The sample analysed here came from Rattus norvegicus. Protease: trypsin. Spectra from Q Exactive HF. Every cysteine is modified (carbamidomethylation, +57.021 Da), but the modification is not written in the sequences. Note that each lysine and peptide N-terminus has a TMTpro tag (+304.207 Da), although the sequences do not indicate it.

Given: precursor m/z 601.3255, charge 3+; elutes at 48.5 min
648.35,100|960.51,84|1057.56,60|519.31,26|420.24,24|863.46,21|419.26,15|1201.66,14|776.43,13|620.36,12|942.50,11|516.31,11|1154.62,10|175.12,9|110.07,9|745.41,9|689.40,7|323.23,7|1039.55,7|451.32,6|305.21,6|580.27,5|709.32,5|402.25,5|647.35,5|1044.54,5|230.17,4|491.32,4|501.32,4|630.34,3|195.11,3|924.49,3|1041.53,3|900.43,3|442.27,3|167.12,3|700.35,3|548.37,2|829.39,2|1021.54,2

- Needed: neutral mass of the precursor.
  Evaluating 3 × (m/z − 1.00728) gives 1800.955 Da.

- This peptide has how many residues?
  Number of residues: 15.

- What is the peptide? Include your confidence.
  DVEPPPSSSTVGAVR, near certain

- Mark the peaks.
  648.35 [b3], 960.51 [y10], 1057.56 [y11], 519.31 [b2], 420.24 [b1], 863.46 [y9], 776.43 [y8], 620.36 [a3], 942.50 [y10-H2O], 1154.62 [y12], 175.12 [y1], 745.41 [b4], 689.40 [y7], 1039.55 [y11-H2O], 305.21 [whole tag], 402.25 [y4], 491.32 [a2], 501.32 [y5], 630.34 [b3-H2O], 195.11 [int. PP], 167.12 [int. PP-CO]

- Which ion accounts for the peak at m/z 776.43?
  m/z 776.43 corresponds to y8, i.e. the last 8 residues (SSTVGAVR), charge 1+.

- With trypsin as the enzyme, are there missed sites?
  It has none.

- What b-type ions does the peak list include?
  b1, b2, b3 and b4.